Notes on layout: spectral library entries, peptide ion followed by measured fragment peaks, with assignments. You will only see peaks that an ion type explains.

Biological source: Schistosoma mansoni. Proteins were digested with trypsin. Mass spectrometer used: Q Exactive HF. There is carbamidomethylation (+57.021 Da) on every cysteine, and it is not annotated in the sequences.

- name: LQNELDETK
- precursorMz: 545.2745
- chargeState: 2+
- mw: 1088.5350
# M/Z,I,Annotation
84.045,6,imm(E-H2O)
84.081,14,imm(K-NH3)
86.097,100,imm(L/I)
87.055,1,imm(N)
101.071,5,imm(Q)
102.055,2,imm(E)
129.102,17,y1-H2O
130.086,8,y1-NH3
147.112,12,y1
214.154,3,a2
216.097,2,int NE-CO
225.123,9,b2-NH3
226.082,4,int NE-H2O
230.149,2,y2-H2O
242.149,10,b2
243.109,2,int QN
244.092,11,int NE
245.076,2,int DE
248.160,12,y2
356.191,1,b3
359.191,11,y3-H2O
377.203,5,y3
468.209,2,b4-NH3
472.200,2,int NELD
474.218,1,y4-H2O
492.230,18,y4
605.311,16,y5
734.361,7,y6
830.393,3,y7-H2O
831.374,6,y7-NH3
848.397,59,y7
959.432,21,y8-NH3
END
How sure: very high

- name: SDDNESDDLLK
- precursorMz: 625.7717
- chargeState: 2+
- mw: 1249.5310
# M/Z,I,Annotation
88.040,18,imm(D)
129.102,72,y1-H2O
147.112,41,y1
175.071,19,a2
203.066,47,b2
260.196,28,y2
318.094,20,b3
345.693,13,y6(2+)
488.304,26,y4
690.367,100,y6
819.404,20,y7
END
How sure: very high

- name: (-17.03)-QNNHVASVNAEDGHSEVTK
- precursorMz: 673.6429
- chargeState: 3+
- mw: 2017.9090
# M/Z,I,Annotation
147.111,34,y1
214.119,8,int VN
248.160,41,y2
347.229,11,y3
449.188,68,a4
477.182,88,b4
548.257,34,a5
563.303,31,y5
576.249,100,b5
647.288,93,b6
716.311,94,b7-H2O
734.316,52,b7
757.383,25,y7
815.381,72,b8-H2O
872.409,28,y8
947.432,32,b9
1001.443,20,y9
1018.472,24,b10
END
How sure: very high